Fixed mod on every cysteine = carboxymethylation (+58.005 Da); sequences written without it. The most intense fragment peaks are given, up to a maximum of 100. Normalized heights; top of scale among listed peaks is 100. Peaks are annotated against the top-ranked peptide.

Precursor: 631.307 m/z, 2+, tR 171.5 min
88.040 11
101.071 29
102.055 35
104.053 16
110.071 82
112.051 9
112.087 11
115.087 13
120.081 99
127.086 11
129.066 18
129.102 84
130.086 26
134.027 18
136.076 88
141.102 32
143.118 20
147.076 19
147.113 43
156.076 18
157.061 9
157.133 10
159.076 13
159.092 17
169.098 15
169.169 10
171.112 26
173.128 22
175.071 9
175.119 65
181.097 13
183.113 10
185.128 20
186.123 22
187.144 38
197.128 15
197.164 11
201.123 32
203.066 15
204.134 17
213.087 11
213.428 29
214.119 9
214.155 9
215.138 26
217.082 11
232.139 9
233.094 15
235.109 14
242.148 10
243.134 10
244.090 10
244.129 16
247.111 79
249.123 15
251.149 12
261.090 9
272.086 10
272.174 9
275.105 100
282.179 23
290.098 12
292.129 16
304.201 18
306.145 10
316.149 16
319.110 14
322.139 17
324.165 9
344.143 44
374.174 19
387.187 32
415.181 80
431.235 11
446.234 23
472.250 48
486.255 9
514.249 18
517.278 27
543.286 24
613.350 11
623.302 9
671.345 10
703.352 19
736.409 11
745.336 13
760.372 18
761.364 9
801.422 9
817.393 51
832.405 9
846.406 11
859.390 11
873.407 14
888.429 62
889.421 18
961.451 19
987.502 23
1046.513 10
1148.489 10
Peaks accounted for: y1 = 147.113, y5 = 446.234, y6 = 517.278, y7 = 703.352, y8 = 760.372, y9 = 817.393, y10 = 888.429, y11 = 987.502, b2 = 275.105, b3 = 374.174, b7 = 745.336, y1-H2O = 129.102, y1-NH3 = 130.086, y2-NH3 = 201.123, a2 = 247.111, immonium W = 159.092
Call: LCVAGGWAGGNAK
Estimated probability: 99%
Runners-up: none in contention
Modified residues: only the fixed ones
Bonds covered: 8 of 12
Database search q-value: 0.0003

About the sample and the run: Species listed for the study: Callithrix jacchus and Mus musculus. Conditions of this sample: health: normal; time: adult; extract: postsynaptic density fraction. enzyme=trypsin. MS/MS on Q Exactive HF-X, fragmentation by HCD.